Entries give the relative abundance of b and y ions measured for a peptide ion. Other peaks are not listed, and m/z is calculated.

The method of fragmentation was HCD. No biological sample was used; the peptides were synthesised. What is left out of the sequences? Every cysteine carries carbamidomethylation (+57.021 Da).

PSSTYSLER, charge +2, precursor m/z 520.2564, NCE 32
175.119	14	y1
185.092	27	b2
272.124	4	b3
304.162	3	y2
334.174	2	y5 2+
373.172	4	b4
417.246	3	y3
504.278	21	y4
667.341	28	y5
768.389	20	y6
855.421	77	y7
865.394	1	b8
942.453	100	y8

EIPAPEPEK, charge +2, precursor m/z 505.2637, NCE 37
147.113	14	y1
243.134	5	b2
276.155	5	y2
300.155	15	y5 2+
373.208	100	y3
384.200	9	y7 2+
502.251	4	y4
599.304	57	y5
670.341	15	y6
767.393	17	y7

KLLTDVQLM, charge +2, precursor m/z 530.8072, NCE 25
150.058	60	y1
242.186	2	b2
263.142	74	y2
335.710	4	b6 2+
355.270	10	b3
391.201	7	y3
399.740	30	b7 2+
456.282	15	b8 2+
490.269	2	y4
571.345	9	b5
670.413	19	b6
706.344	3	y6
798.472	100	b7
819.428	1	y7
911.556	42	b8

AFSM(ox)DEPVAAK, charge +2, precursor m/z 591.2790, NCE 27
147.113	11	y1
218.150	16	y2
219.113	42	b2
289.187	23	y3
306.145	11	b3
388.255	2	y4
438.710	11	y8 2+
453.180	2	b4
482.226	100	y9 2+
485.308	37	y5
555.760	29	y10 2+
568.207	3	b5
614.351	16	y6
697.250	3	b6
729.378	57	y7
876.413	22	y8
893.371	3	b8
963.445	93	y9
1035.445	2	b10

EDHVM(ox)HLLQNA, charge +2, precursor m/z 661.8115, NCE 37
204.098	40	y2
332.156	19	y3
382.136	52	b3
383.153	60	b6 2+
439.695	64	b7 2+
445.241	4	y4
481.204	26	b4
496.237	33	b8 2+
560.266	21	b9 2+
617.288	3	b10 2+
628.240	30	b5
695.383	7	y6
765.298	100	b6
878.383	53	b7
991.467	40	b8
1119.525	6	b9

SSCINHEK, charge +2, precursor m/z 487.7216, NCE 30
147.113	44	y1
175.071	44	b2
276.155	23	y2
335.102	19	b3
400.690	80	y6 2+
413.214	32	y3
444.206	100	y7 2+
527.257	82	y4
640.341	82	y5
699.288	7	b6
800.372	96	y6
887.404	9	y7

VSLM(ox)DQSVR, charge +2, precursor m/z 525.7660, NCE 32
175.119	21	y1
187.108	36	b2
274.187	8	y2
300.192	5	b3
361.219	24	y3
376.174	29	y6 2+
432.716	62	y7 2+
447.227	4	b4
476.232	21	y8 2+
489.278	37	y4
562.254	2	b5
604.305	91	y5
751.340	100	y6
864.424	41	y7
951.456	54	y8

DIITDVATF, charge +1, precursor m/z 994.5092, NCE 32
166.086	5	y1
229.118	100	b2
267.134	12	y2
338.171	2	y3
342.202	71	b3
437.239	1	y4
443.250	26	b4
558.277	34	b5
657.345	15	b6
728.383	5	b7
829.430	1	b8

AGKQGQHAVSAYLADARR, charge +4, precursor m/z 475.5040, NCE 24
129.066	5	b2
175.119	6	y1
201.632	89	y3 2+
257.161	6	b3
259.146	2	y4 2+
294.664	2	y5 2+
351.206	1	y6 2+
354.183	40	b7 2+
385.219	6	b4
389.701	49	b8 2+
402.257	3	y3
432.738	5	y7 2+
439.236	22	b9 2+
442.241	1	b5
443.906	25	y12 3+
468.257	12	y8 2+
482.752	3	b10 2+
505.599	24	y14 3+
511.773	60	y9 2+
517.284	3	y4
518.270	6	b11 2+
548.285	26	y15 3+
561.307	100	y10 2+
570.299	6	b6
575.632	6	b17 3+
588.321	3	y5
590.983	19	y16 3+
596.825	71	y11 2+
599.802	14	b12 2+
609.991	28	y17 3+
656.344	8	b13 2+
665.355	12	y12 2+
691.862	3	b14 2+
707.358	4	b7
749.376	26	b15 2+
757.895	2	y14 2+
778.395	2	b8
821.924	2	y15 2+
877.464	2	b9
1035.533	1	b11

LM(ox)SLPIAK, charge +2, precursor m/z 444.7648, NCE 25
147.113	8	y1
218.150	10	y2
261.127	18	b2
331.234	1	y3
348.159	7	b3
388.223	18	y7 2+
428.287	30	y4
461.243	3	b4
541.371	7	y5
558.296	2	b5
628.403	100	y6
671.380	1	b6
775.438	26	y7

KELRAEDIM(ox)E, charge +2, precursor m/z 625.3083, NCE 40
148.060	15	y1
258.145	1	b2
295.096	27	y2
364.208	3	b6 2+
408.180	1	y3
421.722	47	b7 2+
478.264	7	b8 2+
527.330	6	b4
551.782	2	b9 2+
598.367	2	b5
727.410	9	b6
842.437	100	b7
955.521	16	b8
992.472	2	y8
1121.514	5	y9

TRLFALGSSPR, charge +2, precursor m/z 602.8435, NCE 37
175.119	45	y1
258.156	40	b2
272.172	31	y2
351.719	3	b6 2+
359.204	5	y3
371.240	8	b3
380.229	4	b7 2+
446.236	10	y4
503.257	60	y5
518.309	9	b4
552.320	22	y10 2+
589.346	26	b5
616.341	56	y6
687.378	77	y7
702.430	17	b6
759.451	21	b7
834.447	90	y8
846.483	18	b8
933.515	42	b9
947.531	100	y9
1030.568	3	b10

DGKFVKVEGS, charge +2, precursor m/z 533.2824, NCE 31
106.050	17	y1
163.071	20	y2
173.056	5	b2
292.114	16	y3
301.151	24	b3
387.729	5	b7 2+
391.182	11	y4
447.258	37	y8 2+
448.219	47	b4
452.250	33	b8 2+
475.769	67	y9 2+
480.761	19	b9 2+
519.277	52	y5
547.287	44	b5
618.346	56	y6
675.382	8	b6
765.414	100	y7
774.451	17	b7
903.493	9	b8
960.515	5	b9

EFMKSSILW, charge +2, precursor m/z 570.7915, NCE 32
205.097	100	y1
277.118	11	b2
318.181	36	y2
623.286	7	b5
710.318	5	b6
823.402	19	b7
864.465	14	y7
936.486	10	b8